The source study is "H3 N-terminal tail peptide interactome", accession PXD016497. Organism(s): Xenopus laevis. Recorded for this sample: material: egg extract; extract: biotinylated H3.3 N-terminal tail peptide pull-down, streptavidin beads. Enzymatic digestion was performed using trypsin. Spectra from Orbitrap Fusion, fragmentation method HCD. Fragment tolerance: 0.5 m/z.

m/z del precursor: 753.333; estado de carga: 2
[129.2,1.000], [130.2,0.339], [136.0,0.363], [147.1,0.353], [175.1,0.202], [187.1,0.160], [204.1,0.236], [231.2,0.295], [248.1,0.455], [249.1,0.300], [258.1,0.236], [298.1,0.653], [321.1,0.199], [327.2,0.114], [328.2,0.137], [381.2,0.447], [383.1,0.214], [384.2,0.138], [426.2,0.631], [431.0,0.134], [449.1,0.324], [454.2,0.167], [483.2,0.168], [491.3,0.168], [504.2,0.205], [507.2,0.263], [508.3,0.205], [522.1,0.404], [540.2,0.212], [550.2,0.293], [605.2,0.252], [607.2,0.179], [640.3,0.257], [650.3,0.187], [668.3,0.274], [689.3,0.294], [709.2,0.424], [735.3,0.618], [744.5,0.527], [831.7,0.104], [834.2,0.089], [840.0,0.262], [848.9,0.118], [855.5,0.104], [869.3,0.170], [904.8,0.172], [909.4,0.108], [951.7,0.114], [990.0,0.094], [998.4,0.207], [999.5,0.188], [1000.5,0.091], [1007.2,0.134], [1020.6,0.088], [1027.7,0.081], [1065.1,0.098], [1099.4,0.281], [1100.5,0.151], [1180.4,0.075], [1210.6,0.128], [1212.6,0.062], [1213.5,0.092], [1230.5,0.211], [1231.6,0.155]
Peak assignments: 147.1 = y1 | 507.2 = y5 | 869.3 = y8 | 998.4 = y9 | 1099.4 = y10 | 550.2 = y10++ | 689.3 = y12++ | 129.2 = y1-H2O | 248.1 = a2 | 258.1 = b2-H2O or y2-H2O | 1213.5 = b11-NH3 or y11-NH3 | 1230.5 = y11 or b11 | 744.5 = prec-H2O++ | 136.0 = immonium Y | 1100.5 = y10 iso1
Suggested sequence: QFMTEAQYSGSEK - near certain, 99%
Intensity explained: 32% | Cleavages seen: 6 of 12 | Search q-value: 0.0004 | Neutral mass: 1504.651 Da